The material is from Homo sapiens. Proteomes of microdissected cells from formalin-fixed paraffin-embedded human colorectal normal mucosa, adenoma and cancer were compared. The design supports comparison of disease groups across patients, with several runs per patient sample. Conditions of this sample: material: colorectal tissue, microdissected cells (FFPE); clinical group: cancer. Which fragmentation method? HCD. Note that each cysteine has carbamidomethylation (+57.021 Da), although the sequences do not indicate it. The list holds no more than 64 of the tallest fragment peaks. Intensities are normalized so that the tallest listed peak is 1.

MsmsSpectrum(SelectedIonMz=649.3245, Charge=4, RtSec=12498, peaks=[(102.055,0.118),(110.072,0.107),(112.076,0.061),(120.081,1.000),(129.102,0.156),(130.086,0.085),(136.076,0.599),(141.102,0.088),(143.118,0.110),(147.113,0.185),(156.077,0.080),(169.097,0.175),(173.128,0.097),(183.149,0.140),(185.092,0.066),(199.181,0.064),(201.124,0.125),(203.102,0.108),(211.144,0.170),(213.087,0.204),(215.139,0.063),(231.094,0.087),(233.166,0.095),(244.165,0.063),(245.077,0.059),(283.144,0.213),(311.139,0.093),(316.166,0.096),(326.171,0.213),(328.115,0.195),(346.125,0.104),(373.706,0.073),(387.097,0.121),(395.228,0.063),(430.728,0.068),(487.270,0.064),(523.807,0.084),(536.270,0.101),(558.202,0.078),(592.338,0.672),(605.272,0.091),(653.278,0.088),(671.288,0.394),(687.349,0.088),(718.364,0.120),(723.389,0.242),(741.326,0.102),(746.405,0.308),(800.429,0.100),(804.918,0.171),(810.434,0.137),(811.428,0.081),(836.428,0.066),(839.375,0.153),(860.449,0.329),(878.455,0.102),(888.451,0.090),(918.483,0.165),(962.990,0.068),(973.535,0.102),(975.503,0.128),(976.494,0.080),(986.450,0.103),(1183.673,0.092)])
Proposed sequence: TEDPDLPAFYFDPLINPISHRH [near certain, 99%]
Mods: none | Error: +3.4 ppm | Intensity explained: 76% | Cleavages seen: 13 of 21 | Protein match: Pre-mRNA-processing-splicing factor 8 (PRPF8, Q6P2Q9) | Protein's organism: Homo sapiens | Observed mass: 2593.269 Da
Fragment ions: 102.055 imm. E | 110.072 imm. H | 120.081 imm. F | 136.076 imm. Y | 141.102 int. PA-CO | 156.077 y1 | 169.097 int. PA | 173.128 int. IS-CO | 183.149 int. LP-CO | 201.124 int. IS | 203.102 a2 | 211.144 int. LP | 213.087 b2-H2O | 231.094 b2 | 245.077 int. ED | 283.144 int. FY-CO | 311.139 int. FY | 316.166 int. PAF | 326.171 int. PDL | 328.115 b3-H2O | 346.125 b3 | 373.706 y6 2+ | 395.228 y10 3+ | 430.728 y7 2+ | 487.270 y8 2+ | 536.270 y4 | 558.202 b5 | 592.338 y10 2+ | 653.278 b6-H2O | 671.288 b6 | 723.389 y12 2+ | 741.326 int. PAFYFD | 746.405 y6 | 804.918 y13 2+ | 839.375 b8 | 860.449 y7 | 878.455 y14 2+ | 973.535 y8 | 986.450 b9 | 1183.673 y10